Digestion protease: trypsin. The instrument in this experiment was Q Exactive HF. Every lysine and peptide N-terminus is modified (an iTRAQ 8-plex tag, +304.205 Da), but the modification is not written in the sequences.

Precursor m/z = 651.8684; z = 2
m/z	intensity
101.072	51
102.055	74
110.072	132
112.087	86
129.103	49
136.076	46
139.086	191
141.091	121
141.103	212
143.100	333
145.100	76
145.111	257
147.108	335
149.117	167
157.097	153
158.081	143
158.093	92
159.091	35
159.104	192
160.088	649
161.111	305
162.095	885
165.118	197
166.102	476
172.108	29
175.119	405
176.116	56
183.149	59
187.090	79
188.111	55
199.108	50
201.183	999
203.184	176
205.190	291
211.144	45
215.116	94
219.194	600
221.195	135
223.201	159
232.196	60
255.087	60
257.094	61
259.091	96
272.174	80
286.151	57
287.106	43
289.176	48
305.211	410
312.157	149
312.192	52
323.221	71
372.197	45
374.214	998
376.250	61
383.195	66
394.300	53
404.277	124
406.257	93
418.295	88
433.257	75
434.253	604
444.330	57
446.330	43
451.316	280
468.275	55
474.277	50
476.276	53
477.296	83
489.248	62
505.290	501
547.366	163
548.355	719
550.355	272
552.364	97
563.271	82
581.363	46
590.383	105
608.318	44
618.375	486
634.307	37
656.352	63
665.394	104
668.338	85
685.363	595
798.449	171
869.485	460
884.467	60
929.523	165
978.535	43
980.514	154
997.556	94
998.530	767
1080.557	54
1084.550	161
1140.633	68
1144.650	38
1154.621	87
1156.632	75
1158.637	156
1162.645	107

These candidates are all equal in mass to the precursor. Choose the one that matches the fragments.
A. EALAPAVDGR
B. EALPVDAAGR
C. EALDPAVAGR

It's B: EALPVDAAGR. Totals of matched b and y ions: 7 for A, 10 for B and 7 for C.

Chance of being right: 99%
Assignments:
ion	m/z
immonium E	102.055
immonium R-NH3	112.087
y1-NH3+	158.093
y1+	175.119
y2-NH3+	215.116
y3-NH3+	286.151
intact tag	305.211
int(PVD)	312.157
y4+	374.214
int(PVDA)	383.195
a1+	406.257
b1+	434.253
a2+	477.296
y5+	489.248
b2+	505.290
a3+	590.383
b3+	618.375
y7-NH3+	668.338
y7+	685.363
y8+	798.449
y9+	869.485
b6+	929.523